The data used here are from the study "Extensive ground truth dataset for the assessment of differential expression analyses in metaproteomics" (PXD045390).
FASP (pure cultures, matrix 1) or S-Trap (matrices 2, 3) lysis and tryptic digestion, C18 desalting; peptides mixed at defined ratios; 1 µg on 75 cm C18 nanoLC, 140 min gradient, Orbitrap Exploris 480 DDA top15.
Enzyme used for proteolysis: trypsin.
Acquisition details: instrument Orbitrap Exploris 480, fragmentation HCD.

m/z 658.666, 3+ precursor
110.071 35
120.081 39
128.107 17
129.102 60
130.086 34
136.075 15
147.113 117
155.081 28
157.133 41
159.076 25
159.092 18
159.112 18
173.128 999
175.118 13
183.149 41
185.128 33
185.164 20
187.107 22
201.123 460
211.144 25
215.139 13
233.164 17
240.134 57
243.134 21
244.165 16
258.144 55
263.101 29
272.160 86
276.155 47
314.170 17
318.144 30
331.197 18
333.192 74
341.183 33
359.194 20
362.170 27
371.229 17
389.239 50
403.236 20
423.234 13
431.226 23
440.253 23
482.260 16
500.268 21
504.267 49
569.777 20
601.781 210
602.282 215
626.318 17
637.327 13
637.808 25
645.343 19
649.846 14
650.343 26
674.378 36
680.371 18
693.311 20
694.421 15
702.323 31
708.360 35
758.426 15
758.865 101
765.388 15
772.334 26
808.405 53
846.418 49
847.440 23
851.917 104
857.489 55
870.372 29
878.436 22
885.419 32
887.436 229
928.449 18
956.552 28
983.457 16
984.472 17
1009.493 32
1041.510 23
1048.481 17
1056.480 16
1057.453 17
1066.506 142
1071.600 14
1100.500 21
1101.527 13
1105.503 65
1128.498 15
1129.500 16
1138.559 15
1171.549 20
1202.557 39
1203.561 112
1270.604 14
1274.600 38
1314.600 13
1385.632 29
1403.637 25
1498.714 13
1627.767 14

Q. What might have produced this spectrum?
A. SLASVIEAHGYGDAVDLEK - 99%

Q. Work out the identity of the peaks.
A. 147.113 [y(1)]; 276.155 [y(2)]; 389.239 [y(3)]; 504.267 [y(4)]; 674.378 [y(6)]; 846.418 [y(8)]; 1009.493 [y(9)]; 1066.506 [y(10)]; 1203.561 [y(11)]; 602.282 [y(11)(2+)]; 1274.600 [y(12)]; 637.808 [y(12)(2+)]; 1403.637 [y(13)]; 702.323 [y(13)(2+)]; 758.865 [y(14)(2+)]; 808.405 [y(15)(2+)]; 851.917 [y(16)(2+)]; 887.436 [y(17)(2+)]; 201.123 [b(2)]; 272.160 [b(3)]; 359.194 [b(4)]; 129.102 [y(1)-18]; 130.086 [y(1)-17]; 258.144 [y(2)-18]; 371.229 [y(3)-18]; 1048.481 [y(10)-18]; 1385.632 [y(13)-18]; 693.311 [y(13)-18(2+)]; 1498.714 [y(14)-18]; 878.436 [y(17)-18(2+)]; 341.183 [b(4)-18]; 440.253 [b(5)-18]; 173.128 [a(2)]; 244.165 [a(3)]; 331.197 [a(4)]; 157.133 [internal LA-28]; 159.076 [internal AS]; 159.112 [internal SV-28]; 185.128 [internal LA]; 187.107 [internal SV]; 215.139 [internal IE-28]; 243.134 [internal IE]; 314.170 [internal IEA]; 110.071 [immonium H]; 136.075 [immonium Y]
Another precursor seems to contribute: IPGYIM(ox)YEWK, charge 2, m/z 658.32; its peaks: 211.144 [b(2)]; 333.192 [y(2)]; 431.226 [b(4)]; 772.334 [y(5)]; 885.419 [y(6)]; 983.457 [b(8)]; 1105.503 [y(8)]; 1202.557 [y(9)]